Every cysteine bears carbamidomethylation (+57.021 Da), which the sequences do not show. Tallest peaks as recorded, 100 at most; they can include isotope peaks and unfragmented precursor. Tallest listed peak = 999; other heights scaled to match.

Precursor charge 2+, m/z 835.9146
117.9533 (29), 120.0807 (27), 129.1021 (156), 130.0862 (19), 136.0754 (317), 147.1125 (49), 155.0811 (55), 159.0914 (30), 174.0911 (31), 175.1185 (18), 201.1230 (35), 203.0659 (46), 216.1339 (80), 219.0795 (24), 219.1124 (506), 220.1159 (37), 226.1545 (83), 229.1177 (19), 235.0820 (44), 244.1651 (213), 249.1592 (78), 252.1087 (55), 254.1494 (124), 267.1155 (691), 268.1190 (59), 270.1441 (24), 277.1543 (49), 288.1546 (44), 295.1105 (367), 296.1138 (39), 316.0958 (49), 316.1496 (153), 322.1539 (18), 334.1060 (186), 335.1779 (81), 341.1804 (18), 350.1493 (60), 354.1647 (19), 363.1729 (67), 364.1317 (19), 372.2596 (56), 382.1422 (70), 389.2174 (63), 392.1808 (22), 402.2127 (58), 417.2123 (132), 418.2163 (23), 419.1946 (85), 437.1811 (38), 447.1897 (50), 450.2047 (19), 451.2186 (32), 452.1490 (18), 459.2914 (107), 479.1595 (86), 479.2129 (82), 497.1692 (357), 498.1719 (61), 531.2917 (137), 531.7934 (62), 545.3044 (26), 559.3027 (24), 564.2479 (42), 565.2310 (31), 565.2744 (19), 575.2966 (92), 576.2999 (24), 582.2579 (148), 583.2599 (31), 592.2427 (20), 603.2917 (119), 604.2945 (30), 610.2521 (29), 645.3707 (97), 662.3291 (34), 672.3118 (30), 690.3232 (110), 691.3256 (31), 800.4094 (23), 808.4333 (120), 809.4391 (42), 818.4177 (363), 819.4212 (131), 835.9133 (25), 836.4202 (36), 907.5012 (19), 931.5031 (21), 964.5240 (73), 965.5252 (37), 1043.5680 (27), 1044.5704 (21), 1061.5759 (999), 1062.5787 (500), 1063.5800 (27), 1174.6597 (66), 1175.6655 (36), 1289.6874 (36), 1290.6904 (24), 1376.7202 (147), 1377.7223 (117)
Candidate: YMSDIPGVYWSKPK (0.99)
Molecular formula: C79H115N17O21S | Theoretical neutral mass: 1669.8174 Da | Source protein: Aminotransferase, class I (COPRO5265_0556, B5Y814) | Species: Coprothermobacter proteolyticus
Fragment assignments: 1061.5759 = y9; 267.1155 = a2; 1062.5787 = y9 isotope; 295.1105 = b2; 497.1692 = b4; 136.0754 = Imm-Y; 244.1651 = y2; 334.1060 = int MSD; 129.1021 = y1-H2O; 316.1496 = int SDI; 582.2579 = a5; 1376.7202 = y12; 531.2917 = y9^2; 417.2123 = int PGVY; 254.1494 = int PGV; 808.4333 = y6; 603.2917 = int PGVYW; 1377.7223 = y12 isotope; 690.3232 = int PGVYWS; 459.2914 = y4; 645.3707 = y5; 479.1595 = b4-H2O; 226.1545 = y2-H2O; 216.1339 = int SK; 964.5240 = y8; 382.1422 = b3; 1174.6597 = y10; 531.7934 = y9^2 isotope; 498.1719 = b4 isotope; 350.1493 = int YW; 268.1190 = a2 isotope; 402.2127 = int WSK; 372.2596 = y3; 155.0811 = int PG; 447.1897 = int MSDI; 147.1125 = y1; 316.0958 = int MSD-H2O; 203.0659 = int SD; 809.4391 = y6 isotope; 296.1138 = b2 isotope; 437.1811 = int YWS; 965.5252 = y8 isotope; 1175.6655 = y10 isotope; 1289.6874 = y11; 836.4202 = precursor^2 isotope; 201.1230 = int DI-CO; 583.2599 = a5 isotope; 691.3256 = int PGVYWS isotope; 604.2945 = int PGVYW isotope; 159.0914 = Imm-W; 610.2521 = b5; 1063.5800 = y9 2nd isotope; 1043.5680 = y9-H2O; 835.9133 = precursor^2; 1290.6904 = y11 isotope; 219.0795 = int MS; 418.2163 = int PGVY isotope; 1044.5704 = y9-H2O isotope; 592.2427 = b5-H2O; 130.0862 = y1-NH3; 907.5012 = y7; 364.1317 = b3-H2O; 229.1177 = int DI; 565.2744 = int YWSK; 322.1539 = int YW-CO

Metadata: Sample details: organism: SEM1b microbial consortium (Ruminiclostridium thermocellum, Coprothermobacter proteolyticus, Methanothermobacter thermautotrophicus and others); material: cells from culture; medium: spruce cellulose medium; time: 18 h. enzyme=trypsin. Acquisition: HCD on Q Exactive.